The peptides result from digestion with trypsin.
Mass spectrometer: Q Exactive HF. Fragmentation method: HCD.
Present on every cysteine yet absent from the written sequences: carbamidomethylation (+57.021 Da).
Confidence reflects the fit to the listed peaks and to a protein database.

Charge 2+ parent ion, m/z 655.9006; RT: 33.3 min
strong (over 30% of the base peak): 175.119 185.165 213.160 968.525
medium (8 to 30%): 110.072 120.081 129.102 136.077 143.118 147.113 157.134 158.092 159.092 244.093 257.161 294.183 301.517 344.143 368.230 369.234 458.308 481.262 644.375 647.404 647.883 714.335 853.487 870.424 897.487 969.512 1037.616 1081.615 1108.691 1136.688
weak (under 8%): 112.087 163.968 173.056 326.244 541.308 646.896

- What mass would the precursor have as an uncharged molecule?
  1309.787 Da, from (m/z − 1.00728) × 2.

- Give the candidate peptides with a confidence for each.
  VLIANRGEIAVR [0.99]

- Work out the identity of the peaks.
  y(1) 175.12, y(4) 458.31, y(6) 644.38, b(2) 213.16, b(3) 326.24, b(8) 853.49, b(10) 1037.62, b(11) 1136.69, y(1)-17 158.09, y(2)-17 257.16, y(8)-17 897.49, y(9)-17 968.53, y(10)-17 1081.62, y(10)-17(2+) 541.31, a(2) 185.17, a(11) 1108.69, p-18(2+) 646.90, immonium R-17 112.09

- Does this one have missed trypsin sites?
  1, C-terminal to R6.